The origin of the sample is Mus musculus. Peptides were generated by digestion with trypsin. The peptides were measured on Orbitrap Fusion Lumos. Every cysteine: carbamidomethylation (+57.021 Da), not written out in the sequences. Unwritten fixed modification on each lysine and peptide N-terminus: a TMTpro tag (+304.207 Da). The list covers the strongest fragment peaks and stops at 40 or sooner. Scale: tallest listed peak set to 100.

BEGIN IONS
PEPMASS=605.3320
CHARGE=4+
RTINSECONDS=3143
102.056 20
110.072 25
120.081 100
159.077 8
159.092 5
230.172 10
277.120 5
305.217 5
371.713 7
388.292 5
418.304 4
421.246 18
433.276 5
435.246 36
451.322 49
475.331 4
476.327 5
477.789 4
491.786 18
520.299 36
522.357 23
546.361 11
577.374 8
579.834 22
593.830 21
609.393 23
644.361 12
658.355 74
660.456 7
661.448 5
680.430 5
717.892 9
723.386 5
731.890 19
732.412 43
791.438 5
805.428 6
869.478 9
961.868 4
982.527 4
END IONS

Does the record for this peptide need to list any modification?
No modification to report.

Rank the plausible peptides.
QLADHLGFEFFEASAK (firm, 99%)

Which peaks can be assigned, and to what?
immonium F (120.081); b9++ (658.355); y1+ (451.322); b4+ (732.412); b5++ (435.246); b7++ (520.299); immonium H (110.072); y2+ (522.357); y3+ (609.393); b8++ (593.830); immonium E (102.056); b10++ (731.890); b6++ (491.786); b2+ (546.361); b5+ (869.478); AS internal (159.077); b11++ (805.428); tag ion (305.217); b1+ (433.276); FE internal (277.120); b10-NH3++ (723.386); y4+ (680.430)

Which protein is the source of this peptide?
Ras-related protein Rab-3A (Rab3a, P63011), residues 152 to 167.

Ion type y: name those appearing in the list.
y1, y2, y3 and y4.

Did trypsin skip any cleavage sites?
Zero missed sites.

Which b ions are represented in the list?
b1, b2, b4, b5, b6, b7, b8, b9, b10 and b11.